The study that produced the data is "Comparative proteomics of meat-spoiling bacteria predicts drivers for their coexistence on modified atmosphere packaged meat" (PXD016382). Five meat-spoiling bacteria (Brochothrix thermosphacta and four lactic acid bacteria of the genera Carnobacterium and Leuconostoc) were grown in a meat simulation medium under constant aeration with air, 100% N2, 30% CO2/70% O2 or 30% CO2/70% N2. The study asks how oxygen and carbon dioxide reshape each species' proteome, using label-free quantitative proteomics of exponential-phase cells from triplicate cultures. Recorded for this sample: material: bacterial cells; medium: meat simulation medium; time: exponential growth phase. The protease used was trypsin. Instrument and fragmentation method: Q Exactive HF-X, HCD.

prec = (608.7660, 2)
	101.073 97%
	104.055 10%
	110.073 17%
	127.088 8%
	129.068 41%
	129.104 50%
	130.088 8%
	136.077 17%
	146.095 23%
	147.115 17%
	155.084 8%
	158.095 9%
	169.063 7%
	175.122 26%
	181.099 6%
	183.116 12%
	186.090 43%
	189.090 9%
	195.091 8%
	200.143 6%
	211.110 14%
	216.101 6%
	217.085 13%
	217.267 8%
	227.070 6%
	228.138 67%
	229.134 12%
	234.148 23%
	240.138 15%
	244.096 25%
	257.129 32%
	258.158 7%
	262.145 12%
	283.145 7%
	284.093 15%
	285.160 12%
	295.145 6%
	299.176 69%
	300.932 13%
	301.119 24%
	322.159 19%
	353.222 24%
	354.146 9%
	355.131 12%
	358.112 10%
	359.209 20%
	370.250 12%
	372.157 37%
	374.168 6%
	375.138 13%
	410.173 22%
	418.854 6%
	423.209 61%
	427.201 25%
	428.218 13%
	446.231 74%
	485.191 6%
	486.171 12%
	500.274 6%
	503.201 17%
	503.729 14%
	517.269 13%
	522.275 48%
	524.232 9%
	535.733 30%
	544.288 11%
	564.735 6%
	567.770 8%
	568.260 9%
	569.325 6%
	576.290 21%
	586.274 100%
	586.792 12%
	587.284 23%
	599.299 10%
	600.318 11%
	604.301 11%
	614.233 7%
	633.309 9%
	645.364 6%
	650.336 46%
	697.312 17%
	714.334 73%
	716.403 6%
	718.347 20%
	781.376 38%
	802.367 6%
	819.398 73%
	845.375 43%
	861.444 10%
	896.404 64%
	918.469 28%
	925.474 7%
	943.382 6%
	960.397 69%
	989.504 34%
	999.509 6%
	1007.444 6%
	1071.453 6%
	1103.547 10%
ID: AGQDMQYTM(ox)R [secure]
Modified residues: oxidation on M9
Theoretical neutral mass: 1215.5012 Da
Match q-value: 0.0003
Source protein: Chaperone protein DnaJ (dnaJ, A0A1D2LEQ7)
Location: 115-124
Protein's organism: Brochothrix thermosphacta
Precursor neutral mass: 1215.517 Da
Stretches of unproven order: A1-G2
Fragment annotation: a2 101.073, immonium M 104.055, b2 129.068, immonium Y 136.077, y1-NH3 158.095, y1 175.122, a3 229.134, b3 257.129, y2-CH4SO 258.158, int(GQD) 301.119, y2 322.159, b4-H2O 354.146, b4-NH3 355.131, y3-CH4SO 359.209, b4 372.157, int(QDM) 375.138, y3 423.209, b5-H2O 485.191, b5-NH3 486.171, b5 503.201, y4-CH4SO 522.275, y8-H2O^2 535.733, y9-NH3^2 564.735, y4-H2O 568.260, y4 586.274, b6-NH3 614.233, y5-CH4SO 650.336, y5-NH3 697.312, y5 714.334, y6-CH4SO 781.376, y6 845.375, y7-CH4SO 896.404, y7-NH3 943.382